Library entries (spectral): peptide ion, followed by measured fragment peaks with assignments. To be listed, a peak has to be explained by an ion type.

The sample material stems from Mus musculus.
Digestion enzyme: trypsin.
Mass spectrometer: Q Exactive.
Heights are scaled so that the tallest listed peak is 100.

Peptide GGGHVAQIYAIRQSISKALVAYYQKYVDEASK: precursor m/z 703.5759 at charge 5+
281.13 [27] a4
305.18 [22] y3
309.13 [44] b4
380.20 [27] a5
408.20 [48] b5
434.22 [36] y4
470.24 [14] y8^2
479.23 [20] b6
549.25 [30] y5
613.34 [30] b18^3
615.80 [13] y10^2
648.32 [48] y6
651.03 [19] b19^3
676.37 [14] b13^2
697.34 [24] y11^2
707.73 [13] b21^3
710.87 [17] b14-H2O^2
719.88 [35] b14^2
720.38 [56] b8
732.85 [48] y12^2
762.09 [19] b22^3
762.42 [30] b22^3 isotope
767.41 [34] b15-H2O^2
776.42 [44] b15^2
782.38 [58] y13^2
810.94 [13] b16-H2O^2
811.38 [100] y7
819.94 [49] b16^2
838.92 [45] y14^2
874.44 [48] y15^2
877.81 [12] y23^3
883.98 [14] b17^2
884.48 [20] b17^2 isotope
919.50 [19] b18^2
939.47 [51] y8
1067.54 [21] y9
1230.60 [12] y10
1231.60 [12] y10 isotope
Match probability: 0.99

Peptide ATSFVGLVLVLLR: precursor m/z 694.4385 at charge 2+
120.08 [98] imm F
143.12 [9] int(GL-CO)
145.10 [13] a2
155.08 [10] b2-H2O
171.11 [8] int(GL)
173.09 [18] b2
175.12 [23] y1
185.16 [6] int(LV-CO)
199.18 [9] int(LL-CO)
207.11 [15] int(SF-CO)
213.16 [5] int(LV)
219.15 [8] int(FV-CO)
227.18 [6] int(LL)
235.11 [18] int(SF)
242.11 [29] b3-H2O
247.14 [6] int(FV)
260.12 [5] b3
288.20 [7] y2
379.20 [9] a4
389.18 [18] b4-H2O
401.29 [10] y3
407.19 [9] b4
500.35 [10] y4
613.44 [24] y5
712.50 [25] y6
825.59 [12] y7
882.61 [100] y8
981.68 [38] y9
1215.78 [11] y11
Match probability: 0.99

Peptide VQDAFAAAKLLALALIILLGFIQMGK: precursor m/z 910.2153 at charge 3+
199.18 [9] int(LL-CO)
200.14 [4] a2
204.13 [18] y2
227.17 [10] int(LL)
228.13 [11] b2
242.15 [8] int(IQ)
298.21 [8] int(LLA)
318.18 [9] int(LGF)
335.17 [26] y3
340.26 [5] int(LII)
411.29 [5] int(LLAL)
414.20 [5] b4
426.31 [5] int(AKLL)
445.22 [7] y4-H2O
446.20 [10] y4-NH3
463.23 [21] y4
561.26 [4] b5
576.31 [13] y5
600.34 [12] b12^2
632.30 [6] b6
656.88 [25] b13^2
692.40 [74] b14^2
703.34 [8] b7
723.39 [24] y6
748.94 [50] b15^2
774.38 [11] b8
780.40 [100] y7
805.49 [18] b16^2
862.02 [6] b17^2
893.48 [39] y8
1006.57 [24] y9
1119.66 [20] y10
1199.66 [7] b12
1232.74 [8] y11
1312.75 [5] b13
1383.81 [11] b14
1496.88 [9] b15
Match probability: 0.99